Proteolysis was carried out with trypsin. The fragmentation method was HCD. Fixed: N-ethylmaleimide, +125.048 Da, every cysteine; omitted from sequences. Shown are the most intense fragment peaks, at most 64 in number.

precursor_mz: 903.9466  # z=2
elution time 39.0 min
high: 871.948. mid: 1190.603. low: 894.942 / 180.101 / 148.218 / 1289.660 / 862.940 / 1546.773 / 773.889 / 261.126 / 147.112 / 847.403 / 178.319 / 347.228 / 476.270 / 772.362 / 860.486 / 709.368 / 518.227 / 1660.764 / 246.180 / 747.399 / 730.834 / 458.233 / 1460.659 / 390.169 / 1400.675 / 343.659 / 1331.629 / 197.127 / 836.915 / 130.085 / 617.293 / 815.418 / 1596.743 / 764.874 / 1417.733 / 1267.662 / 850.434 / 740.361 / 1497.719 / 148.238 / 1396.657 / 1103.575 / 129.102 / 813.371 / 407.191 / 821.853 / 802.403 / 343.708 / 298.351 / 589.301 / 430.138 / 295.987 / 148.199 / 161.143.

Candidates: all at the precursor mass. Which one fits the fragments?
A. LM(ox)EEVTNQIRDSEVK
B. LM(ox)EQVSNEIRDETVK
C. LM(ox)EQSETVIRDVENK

LM(ox)EQVSNEIRDETVK, choice B. How many b and y ions does each candidate match? 10 for A, 22 for B and 11 for C.

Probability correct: 0.99
Explained peaks:
ion	m/z
y(1)-H2O	129.102
y(1)-NH3	130.085
y(1)	147.112
b(2)-CH4SO	197.127
y(2)	246.180
b(2)	261.126
y(3)	347.228
b(3)	390.169
y(4)	476.270
b(4)	518.227
a(5)	589.301
b(5)	617.293
y(12)²⁺	709.368
b(12)²⁺	730.834
y(6)	747.399
y(13)-H2O²⁺	764.874
b(13)-H2O²⁺	772.362
y(13)²⁺	773.889
y(14)²⁺	847.403
y(7)	860.486
precursor-CH4SO²⁺	871.948
precursor-H2O²⁺	894.942
y(9)	1103.575
y(10)	1190.603
y(11)	1289.660
b(11)	1331.629
y(12)-NH3	1400.675
y(12)	1417.733
b(12)	1460.659
b(13)-CH4SO	1497.719
y(13)	1546.773
b(14)	1660.764